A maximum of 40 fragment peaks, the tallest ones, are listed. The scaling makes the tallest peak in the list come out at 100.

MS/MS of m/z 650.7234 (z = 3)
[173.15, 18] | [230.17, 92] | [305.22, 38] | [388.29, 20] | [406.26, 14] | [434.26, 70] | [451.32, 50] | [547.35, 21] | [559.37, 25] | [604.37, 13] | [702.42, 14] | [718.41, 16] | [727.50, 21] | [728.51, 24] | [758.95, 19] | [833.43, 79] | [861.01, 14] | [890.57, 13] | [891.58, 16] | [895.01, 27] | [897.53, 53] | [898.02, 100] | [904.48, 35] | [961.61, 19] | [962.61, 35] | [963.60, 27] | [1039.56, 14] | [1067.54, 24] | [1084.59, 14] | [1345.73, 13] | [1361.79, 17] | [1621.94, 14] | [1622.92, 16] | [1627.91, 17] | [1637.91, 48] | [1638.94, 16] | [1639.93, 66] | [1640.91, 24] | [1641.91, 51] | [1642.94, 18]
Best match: (+304.21)-ELGNDAYK(+304.21)K(+304.21) (confidence 99%)
PTMs: a TMTpro tag on the N-terminus, a TMTpro tag on K8 and a TMTpro tag on K9; Chemical formula: C69[13C]21H147N15[15N]6O25; Theoretical neutral mass: 1949.1404 Da; Matched intensity: 34%; Cleavages seen: 8 of 8; Protein: Stress-induced-phosphoprotein 1 (Stip1, Q60864); Protein's organism: Mus musculus; Observed mass: 1949.148 Da; Order not fixed by the main ion series: none
Ion assignments:
tag ion 305.22
a1 406.26
b1 434.26
y1 451.32
b2 547.35
y4++ 559.37
b3 604.37
y7++ 702.42
b4 718.41
y8++ 758.95
b5 833.43
b6 904.48
b7 1067.54

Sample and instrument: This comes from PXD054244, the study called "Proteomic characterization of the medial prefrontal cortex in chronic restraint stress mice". The sample analysed here came from Mus musculus. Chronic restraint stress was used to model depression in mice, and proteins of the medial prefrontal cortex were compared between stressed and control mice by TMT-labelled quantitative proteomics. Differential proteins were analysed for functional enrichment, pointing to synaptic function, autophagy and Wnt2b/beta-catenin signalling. Recorded for this sample: material: medial prefrontal cortex. Digested with trypsin. Which instrument? Orbitrap Fusion Lumos.